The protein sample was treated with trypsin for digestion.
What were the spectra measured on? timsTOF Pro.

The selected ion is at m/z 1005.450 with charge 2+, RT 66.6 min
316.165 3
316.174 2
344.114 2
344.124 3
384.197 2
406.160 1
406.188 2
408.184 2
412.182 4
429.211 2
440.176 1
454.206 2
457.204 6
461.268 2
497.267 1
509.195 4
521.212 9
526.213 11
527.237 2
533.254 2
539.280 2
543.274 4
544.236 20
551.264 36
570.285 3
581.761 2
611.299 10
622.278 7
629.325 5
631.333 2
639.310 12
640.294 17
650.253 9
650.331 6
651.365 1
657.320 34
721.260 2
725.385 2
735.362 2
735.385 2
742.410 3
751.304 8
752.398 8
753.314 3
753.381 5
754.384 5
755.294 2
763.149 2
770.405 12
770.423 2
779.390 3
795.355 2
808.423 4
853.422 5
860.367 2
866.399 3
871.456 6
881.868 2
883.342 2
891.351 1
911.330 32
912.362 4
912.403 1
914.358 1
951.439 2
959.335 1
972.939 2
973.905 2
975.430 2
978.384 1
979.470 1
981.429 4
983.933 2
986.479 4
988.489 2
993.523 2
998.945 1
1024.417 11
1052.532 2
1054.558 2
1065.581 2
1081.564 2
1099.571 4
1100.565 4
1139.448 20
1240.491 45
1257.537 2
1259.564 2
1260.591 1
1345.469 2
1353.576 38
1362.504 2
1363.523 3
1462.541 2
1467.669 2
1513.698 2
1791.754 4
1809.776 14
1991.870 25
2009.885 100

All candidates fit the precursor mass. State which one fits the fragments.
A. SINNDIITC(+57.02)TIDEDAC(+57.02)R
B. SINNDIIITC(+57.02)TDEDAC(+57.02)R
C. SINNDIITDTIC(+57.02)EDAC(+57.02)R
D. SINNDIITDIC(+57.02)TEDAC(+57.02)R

D (SINNDIITDIC(+57.02)TEDAC(+57.02)R). Matches among the b and y ions: 12 for A, 10 for B, 14 for C and 17 for D.

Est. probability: 99%
Marked peaks: y3 = 406.188, b4-NH3 = 412.182, b4 = 429.211, INND internal = 457.204, y4 = 521.212, b5 = 544.236, a6 = 629.325, b6-H2O = 639.310, b6-NH3 = 640.294, y5 = 650.253, b6 = 657.320, a7 = 742.410, y6 = 751.304, b7-H2O = 752.398, b7-NH3 = 753.381, b7 = 770.405, b8 = 871.456, y7 = 911.330, b9 = 986.479, y8 = 1024.417, b10-H2O = 1081.564, b10 = 1099.571, y9 = 1139.448, y10 = 1240.491, y11 = 1353.576, y15-H2O = 1791.754, y15 = 1809.776, prec = 2009.885